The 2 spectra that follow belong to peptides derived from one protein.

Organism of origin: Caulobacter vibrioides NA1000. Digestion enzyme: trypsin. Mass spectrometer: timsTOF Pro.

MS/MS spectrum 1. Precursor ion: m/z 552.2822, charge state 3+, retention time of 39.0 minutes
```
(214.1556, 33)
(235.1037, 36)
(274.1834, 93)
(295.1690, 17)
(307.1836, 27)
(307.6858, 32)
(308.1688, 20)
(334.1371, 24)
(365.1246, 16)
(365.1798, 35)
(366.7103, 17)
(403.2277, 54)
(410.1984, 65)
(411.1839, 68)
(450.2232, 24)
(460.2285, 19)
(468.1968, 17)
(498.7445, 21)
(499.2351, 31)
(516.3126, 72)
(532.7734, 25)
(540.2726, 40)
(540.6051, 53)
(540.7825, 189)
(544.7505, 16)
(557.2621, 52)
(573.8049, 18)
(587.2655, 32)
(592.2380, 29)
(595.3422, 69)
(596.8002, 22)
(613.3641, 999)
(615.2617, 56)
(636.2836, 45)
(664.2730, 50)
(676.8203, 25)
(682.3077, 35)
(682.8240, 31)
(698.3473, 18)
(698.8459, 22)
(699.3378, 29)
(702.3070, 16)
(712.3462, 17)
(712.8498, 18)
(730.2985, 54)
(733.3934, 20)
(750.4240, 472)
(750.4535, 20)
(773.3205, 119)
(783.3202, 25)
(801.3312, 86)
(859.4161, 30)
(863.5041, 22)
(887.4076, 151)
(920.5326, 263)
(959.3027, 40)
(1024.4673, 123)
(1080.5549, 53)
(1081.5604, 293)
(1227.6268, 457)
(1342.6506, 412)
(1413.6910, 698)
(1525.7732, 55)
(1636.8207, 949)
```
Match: QIADFC(+57.02)GLHPLEVR
Estimated confidence: 0.99
Competing matches: none found
Ion assignments: a2 (214.16), y2 (274.18), y5++ (307.18), internal-GLH (308.17), internal-ADF (334.14), internal-FC(+57.02)G (365.12), y6-H2O++ (366.71), y3 (403.23), b4-H2O (410.20), b4-NH3 (411.18), internal-C(+57.02)GLH (468.20), y4 (516.31), y9++ (540.78), b5-H2O (557.26), y5 (613.36), b12-NH3++ (682.82), y12-H2O++ (698.35), y12-H2O++ 13C (698.85), y6-NH3 (733.39), y6 (750.42), y7 (863.50), b8-H2O (887.41), y8 (920.53), b9-H2O (1024.47), y9 (1080.55), y10 (1227.63), y11 (1342.65), y12 (1413.69)

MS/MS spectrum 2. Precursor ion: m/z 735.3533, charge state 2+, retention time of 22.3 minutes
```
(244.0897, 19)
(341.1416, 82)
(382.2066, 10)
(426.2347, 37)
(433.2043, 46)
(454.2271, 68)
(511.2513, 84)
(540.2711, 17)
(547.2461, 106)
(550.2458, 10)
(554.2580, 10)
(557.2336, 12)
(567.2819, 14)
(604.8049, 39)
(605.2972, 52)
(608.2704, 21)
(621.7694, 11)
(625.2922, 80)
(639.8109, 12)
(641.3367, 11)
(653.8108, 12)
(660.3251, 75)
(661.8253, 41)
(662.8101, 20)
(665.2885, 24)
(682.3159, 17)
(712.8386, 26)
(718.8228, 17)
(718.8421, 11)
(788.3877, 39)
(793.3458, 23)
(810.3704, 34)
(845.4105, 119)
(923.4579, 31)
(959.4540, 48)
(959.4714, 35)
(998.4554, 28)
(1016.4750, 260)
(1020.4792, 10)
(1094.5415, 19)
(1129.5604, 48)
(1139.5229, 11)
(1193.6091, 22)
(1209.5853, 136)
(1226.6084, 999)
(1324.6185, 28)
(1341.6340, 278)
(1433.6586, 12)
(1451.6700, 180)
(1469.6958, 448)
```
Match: GADPIGNGQLNREE
Estimated confidence: 0.99
Competing matches: none found
Ion assignments: b3 (244.09), b4 (341.14), internal-PIGN (382.21), a5 (426.23), y3 (433.20), b5 (454.23), b6 (511.25), y4 (547.25), y11-H2O++ (604.80), y11-NH3++ (605.30), b7-NH3 (608.27), b7 (625.29), y5 (660.33), b13++ (661.83), y12-NH3++ (662.81), b8-NH3 (665.29), b8 (682.32), y6 (788.39), b9-NH3 (793.35), b9 (810.37), y7 (845.41), b10 (923.46), y8 (959.45), y9-H2O (998.46), y9 (1016.48), b11-NH3 (1020.48), y10 (1129.56), b12 (1193.61), y11-NH3 (1209.59), y11 (1226.61), y12-NH3 (1324.62), y12 (1341.63), p (1469.70)

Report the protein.
Conserved hypothetical cytosolic protein (CCNA_03401, A0A0H3CET9).

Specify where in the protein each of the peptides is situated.
QIADFCGLHPLEVR (24-37), GADPIGNGQLNREE (50-63).

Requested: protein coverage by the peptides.
Of the 237 residues in the protein, the peptides cover 28, or 12%.